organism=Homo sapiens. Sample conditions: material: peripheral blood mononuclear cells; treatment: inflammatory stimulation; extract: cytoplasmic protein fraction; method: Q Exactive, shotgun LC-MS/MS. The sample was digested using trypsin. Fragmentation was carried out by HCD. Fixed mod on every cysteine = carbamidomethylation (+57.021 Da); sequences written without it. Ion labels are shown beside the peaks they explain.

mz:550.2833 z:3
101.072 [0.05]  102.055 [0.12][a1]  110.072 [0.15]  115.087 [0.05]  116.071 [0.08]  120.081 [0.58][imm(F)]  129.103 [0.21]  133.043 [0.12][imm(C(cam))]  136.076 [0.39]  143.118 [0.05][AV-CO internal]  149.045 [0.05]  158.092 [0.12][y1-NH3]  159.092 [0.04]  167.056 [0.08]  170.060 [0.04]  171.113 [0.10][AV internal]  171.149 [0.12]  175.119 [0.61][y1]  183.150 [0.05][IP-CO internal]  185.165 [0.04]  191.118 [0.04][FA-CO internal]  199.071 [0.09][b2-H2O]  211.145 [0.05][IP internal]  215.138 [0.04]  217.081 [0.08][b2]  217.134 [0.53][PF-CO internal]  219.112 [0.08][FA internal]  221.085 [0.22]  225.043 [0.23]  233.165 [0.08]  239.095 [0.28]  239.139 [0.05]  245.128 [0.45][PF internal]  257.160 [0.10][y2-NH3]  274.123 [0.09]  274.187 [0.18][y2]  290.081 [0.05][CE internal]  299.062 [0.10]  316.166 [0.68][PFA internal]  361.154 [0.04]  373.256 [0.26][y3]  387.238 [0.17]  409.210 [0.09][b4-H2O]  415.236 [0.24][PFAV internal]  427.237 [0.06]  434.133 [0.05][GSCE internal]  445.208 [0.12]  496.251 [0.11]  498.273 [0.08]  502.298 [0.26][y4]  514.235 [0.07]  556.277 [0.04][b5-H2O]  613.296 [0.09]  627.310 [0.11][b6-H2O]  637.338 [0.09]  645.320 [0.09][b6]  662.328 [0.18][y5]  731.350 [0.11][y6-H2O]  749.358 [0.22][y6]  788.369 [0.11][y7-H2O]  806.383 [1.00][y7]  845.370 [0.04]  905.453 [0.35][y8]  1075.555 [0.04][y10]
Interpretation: ESIPFAVVGSCEVVR (confident, 99%)
Mods: only the fixed ones | Chemical formula: C72H117N19O23S | Neutral mass: 1647.828 Da